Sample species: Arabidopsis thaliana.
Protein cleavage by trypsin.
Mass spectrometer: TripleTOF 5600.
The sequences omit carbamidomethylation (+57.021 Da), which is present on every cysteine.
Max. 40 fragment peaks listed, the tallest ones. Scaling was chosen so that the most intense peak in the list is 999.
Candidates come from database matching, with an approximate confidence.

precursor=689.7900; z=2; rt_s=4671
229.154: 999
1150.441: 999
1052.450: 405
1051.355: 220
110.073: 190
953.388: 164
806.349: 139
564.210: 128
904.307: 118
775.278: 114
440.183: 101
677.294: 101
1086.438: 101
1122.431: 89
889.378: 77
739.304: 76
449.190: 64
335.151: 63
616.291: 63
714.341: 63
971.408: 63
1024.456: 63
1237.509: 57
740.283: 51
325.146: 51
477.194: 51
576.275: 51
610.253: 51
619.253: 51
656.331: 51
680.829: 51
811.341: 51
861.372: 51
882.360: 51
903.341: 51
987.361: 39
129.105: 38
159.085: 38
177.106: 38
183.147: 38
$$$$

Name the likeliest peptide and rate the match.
{"S[+79.9663]QHNDLEM[+15.9949]VPL": 0.99}

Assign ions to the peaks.
ion	m/z
y2 +PL	229.15
b6	775.28
b7 +E	904.31
b8 +M[+15.9949]	1051.36
b9 +V	1150.44
b3-H3PO4	335.15
b4-H3PO4	449.19
b5-H3PO4	564.21
b6-H3PO4	677.29
b7-H3PO4	806.35
b8-H3PO4	953.39
b8-CH4SO	987.36
b8-H3PO4++	477.19
b9-H3PO4	1052.45
a9	1122.43
immonium H	110.07

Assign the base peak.
The ion y2 gives the peak at m/z 229.154; it corresponds to the last 2 residues (PL), charge 1+.

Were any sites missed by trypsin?
Missed sites: 0.

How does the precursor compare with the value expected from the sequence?
A theoretical m/z of 689.7891 puts the error at +1.4 ppm.